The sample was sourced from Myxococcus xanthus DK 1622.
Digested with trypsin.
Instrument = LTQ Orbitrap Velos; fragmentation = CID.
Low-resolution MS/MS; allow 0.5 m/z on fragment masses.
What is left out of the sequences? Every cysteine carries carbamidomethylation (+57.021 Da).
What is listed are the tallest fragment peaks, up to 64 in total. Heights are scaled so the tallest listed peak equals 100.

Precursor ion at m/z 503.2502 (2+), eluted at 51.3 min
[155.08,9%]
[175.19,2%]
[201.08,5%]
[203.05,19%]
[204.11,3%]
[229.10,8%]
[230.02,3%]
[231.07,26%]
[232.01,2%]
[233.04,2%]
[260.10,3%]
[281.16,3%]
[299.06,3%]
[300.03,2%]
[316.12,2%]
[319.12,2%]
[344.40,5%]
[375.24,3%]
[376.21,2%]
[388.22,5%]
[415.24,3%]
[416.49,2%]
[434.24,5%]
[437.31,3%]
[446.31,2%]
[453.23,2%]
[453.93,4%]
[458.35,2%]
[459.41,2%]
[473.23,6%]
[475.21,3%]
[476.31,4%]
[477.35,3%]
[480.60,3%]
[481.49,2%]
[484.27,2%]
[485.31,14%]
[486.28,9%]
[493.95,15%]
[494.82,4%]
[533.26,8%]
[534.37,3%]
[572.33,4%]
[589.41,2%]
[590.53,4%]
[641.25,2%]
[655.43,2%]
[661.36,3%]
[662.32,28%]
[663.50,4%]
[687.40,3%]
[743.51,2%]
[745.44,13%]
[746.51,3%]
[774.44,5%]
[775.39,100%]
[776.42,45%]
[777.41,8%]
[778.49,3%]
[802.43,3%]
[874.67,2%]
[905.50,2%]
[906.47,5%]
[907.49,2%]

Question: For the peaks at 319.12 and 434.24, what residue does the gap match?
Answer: The gap equals 115.12 and corresponds to aspartate (D), which has a residue mass of 115.03.

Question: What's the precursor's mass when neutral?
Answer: 1004.486 Da, calculated as (m/z − 1.00728) × 2.

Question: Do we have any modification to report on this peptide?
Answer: The answer is no.

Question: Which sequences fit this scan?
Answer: VMLEVDDGK (high)

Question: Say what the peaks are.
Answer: {"203.05": "a2", "204.11": "y2", "231.07": "b2", "319.12": "y3", "388.22": "y7 2+", "434.24": "y4", "473.23": "b4", "533.26": "y5", "534.37": "y5 M+1", "572.33": "b5", "662.32": "y6", "663.50": "y6 M+1", "687.40": "b6", "775.39": "y7", "776.42": "y7 M+1", "802.43": "b7", "906.47": "y8", "907.49": "y8 M+1"}

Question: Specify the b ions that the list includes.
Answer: b2, b4, b5, b6 and b7.

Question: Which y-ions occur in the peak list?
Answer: y2, y3, y4, y5, y6, y7 and y8.

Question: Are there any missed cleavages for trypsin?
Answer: No missed sites.

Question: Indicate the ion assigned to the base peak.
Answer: The peak at m/z 775.39 is assigned to y7, which represents the last 7 residues (LEVDDGK), charge 1+.